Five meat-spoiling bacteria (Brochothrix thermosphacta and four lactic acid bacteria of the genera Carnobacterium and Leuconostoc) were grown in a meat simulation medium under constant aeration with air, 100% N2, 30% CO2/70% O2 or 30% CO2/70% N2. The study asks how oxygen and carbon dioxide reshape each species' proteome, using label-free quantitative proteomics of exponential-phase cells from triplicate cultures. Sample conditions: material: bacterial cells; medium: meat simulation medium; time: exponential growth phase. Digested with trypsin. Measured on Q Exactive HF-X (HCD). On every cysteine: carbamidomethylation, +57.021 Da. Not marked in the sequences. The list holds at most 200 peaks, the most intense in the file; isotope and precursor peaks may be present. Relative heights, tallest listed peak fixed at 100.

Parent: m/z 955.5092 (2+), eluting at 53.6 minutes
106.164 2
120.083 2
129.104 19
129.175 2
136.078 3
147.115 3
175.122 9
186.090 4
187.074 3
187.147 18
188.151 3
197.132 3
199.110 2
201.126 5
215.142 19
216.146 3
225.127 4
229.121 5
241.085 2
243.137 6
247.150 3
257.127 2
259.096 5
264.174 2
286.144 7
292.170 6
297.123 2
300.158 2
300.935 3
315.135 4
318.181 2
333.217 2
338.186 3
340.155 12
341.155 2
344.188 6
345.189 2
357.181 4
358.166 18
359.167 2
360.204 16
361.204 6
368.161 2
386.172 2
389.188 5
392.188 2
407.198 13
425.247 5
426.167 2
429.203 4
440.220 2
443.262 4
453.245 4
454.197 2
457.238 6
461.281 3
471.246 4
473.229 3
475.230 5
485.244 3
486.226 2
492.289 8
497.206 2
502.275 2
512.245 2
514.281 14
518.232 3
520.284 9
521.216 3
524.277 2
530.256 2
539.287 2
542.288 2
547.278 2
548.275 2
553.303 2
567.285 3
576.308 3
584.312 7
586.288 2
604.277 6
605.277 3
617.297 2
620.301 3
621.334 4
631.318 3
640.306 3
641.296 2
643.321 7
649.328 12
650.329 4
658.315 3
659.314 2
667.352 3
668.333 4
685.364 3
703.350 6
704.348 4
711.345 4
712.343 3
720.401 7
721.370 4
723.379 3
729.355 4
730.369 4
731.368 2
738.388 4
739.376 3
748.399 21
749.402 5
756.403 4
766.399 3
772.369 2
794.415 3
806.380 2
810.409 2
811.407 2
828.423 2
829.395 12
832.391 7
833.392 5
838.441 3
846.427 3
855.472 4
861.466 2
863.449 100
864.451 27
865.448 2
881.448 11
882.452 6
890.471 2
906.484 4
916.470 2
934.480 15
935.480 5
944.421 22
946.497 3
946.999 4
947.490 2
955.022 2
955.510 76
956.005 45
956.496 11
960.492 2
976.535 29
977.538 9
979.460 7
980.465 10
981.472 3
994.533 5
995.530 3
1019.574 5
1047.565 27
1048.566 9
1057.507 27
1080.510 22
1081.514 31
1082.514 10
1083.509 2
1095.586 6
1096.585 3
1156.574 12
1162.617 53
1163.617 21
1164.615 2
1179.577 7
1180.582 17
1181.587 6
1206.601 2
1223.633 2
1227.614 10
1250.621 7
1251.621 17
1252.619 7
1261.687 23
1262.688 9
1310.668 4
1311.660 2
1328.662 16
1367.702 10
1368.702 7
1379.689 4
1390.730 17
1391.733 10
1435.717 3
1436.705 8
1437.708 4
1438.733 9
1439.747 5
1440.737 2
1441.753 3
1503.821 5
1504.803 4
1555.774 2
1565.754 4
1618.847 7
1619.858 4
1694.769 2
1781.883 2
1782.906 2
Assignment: KYDIEVWIPSQNVYR
Conf.: 0.99
Modified residues: none; Molecular formula: C89H132N22O25; Theoretical neutral mass: 1908.9734 Da; Error: +15.9 ppm; Intensity explained: 47%; Backbone bonds with an ion: 10 of 14; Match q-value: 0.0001; Measured neutral mass: 1909.004 Da
Peak identities: 175.12 -> y1; 338.19 -> y2; 766.40 -> y6; 863.45 -> y7; 976.54 -> y8; 1162.62 -> y9; 1261.69 -> y10; 1390.73 -> y11; 1503.82 -> y12; 1618.85 -> y13; 292.17 -> b2; 407.20 -> b3; 520.28 -> b4; 649.33 -> b5; 748.40 -> b6; 934.48 -> b7; 1047.57 -> b8; 846.43 -> y7-NH3; 389.19 -> b3-H2O; 502.28 -> b4-H2O; 631.32 -> b5-H2O; 916.47 -> b7-H2O; 264.17 -> a2; 492.29 -> a4; 621.33 -> a5; 720.40 -> a6; 906.48 -> a7; 1019.57 -> a8; 946.50 -> prec-H2O 2+; 955.51 -> prec 2+; 340.16 -> int DIE-H2O; 358.17 -> int DIE; 392.19 -> int YDI; 457.24 -> int DIEV; 136.08 -> Y immonium; 359.17 -> int DIE isotope; 650.33 -> b5 isotope; 749.40 -> b6 isotope; 864.45 -> y7 isotope; 865.45 -> y7 2nd isotope; 935.48 -> b7 isotope; 947.00 -> prec-H2O 2+ isotope; 956.01 -> prec 2+ isotope; 977.54 -> y8 isotope; 1048.57 -> b8 isotope; 1163.62 -> y9 isotope; 1164.62 -> y9 2nd isotope; 1262.69 -> y10 isotope; 1391.73 -> y11 isotope; 1619.86 -> y13 isotope
Likely also present: TLEEGQAVTFEVEDGQR [z=2] - 215.14 -> b2; 344.19 -> b3; 360.20 -> y3; 473.23 -> b4; 475.23 -> y4; 530.26 -> b5; 604.28 -> y5; 658.32 -> b6; 703.35 -> y6; 729.36 -> b7; 828.42 -> b8; 832.39 -> y7; 979.46 -> y8; 1080.51 -> y9; 1179.58 -> y10; 1250.62 -> y11